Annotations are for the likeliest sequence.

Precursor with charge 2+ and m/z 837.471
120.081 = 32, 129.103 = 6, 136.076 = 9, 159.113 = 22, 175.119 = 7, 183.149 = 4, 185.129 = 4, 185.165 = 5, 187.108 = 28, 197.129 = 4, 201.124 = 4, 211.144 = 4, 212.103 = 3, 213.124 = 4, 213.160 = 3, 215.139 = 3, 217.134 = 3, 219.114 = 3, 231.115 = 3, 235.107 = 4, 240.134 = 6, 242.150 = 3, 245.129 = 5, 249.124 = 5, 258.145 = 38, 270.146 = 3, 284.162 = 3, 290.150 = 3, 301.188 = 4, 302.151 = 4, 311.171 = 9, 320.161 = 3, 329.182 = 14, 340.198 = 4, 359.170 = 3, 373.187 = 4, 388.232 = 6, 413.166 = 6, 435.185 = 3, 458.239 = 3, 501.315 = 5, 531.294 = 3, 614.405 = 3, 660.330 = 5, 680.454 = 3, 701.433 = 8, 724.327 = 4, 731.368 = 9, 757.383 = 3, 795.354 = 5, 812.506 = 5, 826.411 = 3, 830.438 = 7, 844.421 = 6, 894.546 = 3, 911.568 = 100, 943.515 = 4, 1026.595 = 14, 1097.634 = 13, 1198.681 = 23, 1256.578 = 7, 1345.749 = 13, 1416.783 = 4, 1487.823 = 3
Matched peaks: [(388.232, "y3"), (501.315, "y4"), (614.405, "y5"), (701.433, "y6"), (911.568, "y8"), (1026.595, "y9"), (1097.634, "y10"), (1198.681, "y11"), (1345.749, "y12"), (1416.783, "y13"), (1487.823, "y14"), (187.108, "b2"), (258.145, "b3"), (329.182, "b4"), (894.546, "y8-NH3"), (240.134, "b3-H2O"), (311.171, "b4-H2O"), (458.239, "b5-H2O"), (159.113, "a2"), (301.188, "a4"), (183.149, "int PL-CO"), (201.124, "int LS"), (211.144, "int PL"), (219.114, "int AF"), (231.115, "int FT-H2O"), (242.150, "int VAA"), (249.124, "int FT"), (290.150, "int AAF"), (302.151, "int AFT-H2O"), (320.161, "int AFT"), (435.185, "int FTAD"), (120.081, "Imm-F")]
Sequence: SVAAFTADPLSLLRNV
Certainty: 0.99
Mods: none; Formula: C75H124N20O23; Theoretical neutral mass: 1672.9148 Da; Protein's organism: Homo sapiens; Order not shown by the fragments: S1-V2, P9-L10, R14-V16

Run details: Biological source: Homo sapiens. Recorded for this sample: material: breast tumour tissue (FFPE) spiked with super-SILAC mix. Fragmentation method: HCD.